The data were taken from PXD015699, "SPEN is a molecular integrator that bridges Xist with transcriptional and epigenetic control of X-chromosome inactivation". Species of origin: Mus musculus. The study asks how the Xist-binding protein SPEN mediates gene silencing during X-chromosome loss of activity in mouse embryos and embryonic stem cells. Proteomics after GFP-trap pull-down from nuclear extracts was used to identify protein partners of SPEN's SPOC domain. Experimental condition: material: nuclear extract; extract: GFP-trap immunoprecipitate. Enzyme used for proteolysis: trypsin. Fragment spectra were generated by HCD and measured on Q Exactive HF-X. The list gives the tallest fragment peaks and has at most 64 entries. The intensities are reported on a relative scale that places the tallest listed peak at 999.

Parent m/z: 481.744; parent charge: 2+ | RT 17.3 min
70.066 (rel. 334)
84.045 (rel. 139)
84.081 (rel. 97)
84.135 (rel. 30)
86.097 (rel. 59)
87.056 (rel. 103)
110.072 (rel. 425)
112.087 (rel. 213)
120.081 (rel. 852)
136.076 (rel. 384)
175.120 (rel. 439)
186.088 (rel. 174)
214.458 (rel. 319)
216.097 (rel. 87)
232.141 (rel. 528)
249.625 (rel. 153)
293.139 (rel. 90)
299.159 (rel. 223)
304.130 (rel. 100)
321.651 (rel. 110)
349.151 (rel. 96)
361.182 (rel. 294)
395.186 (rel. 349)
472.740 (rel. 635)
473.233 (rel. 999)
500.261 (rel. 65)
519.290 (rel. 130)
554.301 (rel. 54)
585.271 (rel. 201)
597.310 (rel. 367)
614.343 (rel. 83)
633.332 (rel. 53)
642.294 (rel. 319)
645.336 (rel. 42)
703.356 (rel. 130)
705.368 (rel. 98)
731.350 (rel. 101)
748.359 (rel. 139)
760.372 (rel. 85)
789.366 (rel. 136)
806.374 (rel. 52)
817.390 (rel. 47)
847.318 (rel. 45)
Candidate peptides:
- QGYPREGR: 98%
Modified residues: none; Formula: C40H63N15O13; Calculated mass: 961.4730 Da; Bond coverage: 5 of 7; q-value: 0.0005; Protein match: 5'-3' exoribonuclease 2 (Xrn2, Q9DBR1); Protein positions: 930-937; Stretches of unproven order: Q1-G2, P4-R5
Peak identities: 70.066 immonium P, 84.045 immonium E-H2O, 112.087 immonium R-NH3, 136.076 immonium Y, 175.120 y1, 186.088 b2, 232.141 y2, 299.159 y5-NH3++, 349.151 b3, 361.182 y3, 472.740 precursor-H2O++, 473.233 precursor-NH3++, 500.261 y4-NH3, 597.310 y5-NH3, 614.343 y5, 703.356 a6, 731.350 b6, 760.372 y6-NH3, 817.390 y7-NH3